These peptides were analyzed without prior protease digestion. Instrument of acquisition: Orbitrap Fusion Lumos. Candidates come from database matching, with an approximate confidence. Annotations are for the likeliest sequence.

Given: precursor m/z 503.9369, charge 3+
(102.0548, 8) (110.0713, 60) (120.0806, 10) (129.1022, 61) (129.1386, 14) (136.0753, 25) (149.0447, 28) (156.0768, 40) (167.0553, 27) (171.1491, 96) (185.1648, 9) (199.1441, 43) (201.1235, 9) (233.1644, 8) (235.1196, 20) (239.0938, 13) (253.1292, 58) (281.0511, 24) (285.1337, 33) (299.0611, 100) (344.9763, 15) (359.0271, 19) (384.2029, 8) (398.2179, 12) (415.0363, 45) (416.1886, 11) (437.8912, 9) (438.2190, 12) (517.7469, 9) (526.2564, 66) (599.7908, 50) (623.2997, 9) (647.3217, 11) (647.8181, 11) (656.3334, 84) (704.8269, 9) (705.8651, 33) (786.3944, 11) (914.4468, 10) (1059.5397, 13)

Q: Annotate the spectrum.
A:
156.0768  y1 +H
253.1292  y2 +P
416.1886  y3 +Y
786.3944  y6 +NKQ
914.4468  y7 +Q
526.2564  y8^2 +H
599.7908  y9^2 +F
656.3334  y10^2 +I
437.8912  y10^3
705.8651  y11^2 +V
199.1441  b2 +VV
235.1196  y2-H2O
517.7469  y8-NH3^2
647.8181  y10-NH3^2
171.1491  a2
285.1337  int. FH
398.2179  int. IFH
110.0713  H immonium
120.0806  F immonium
136.0753  Y immonium

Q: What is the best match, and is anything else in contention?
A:
#1 VVIFHQNKQYPH - 0.99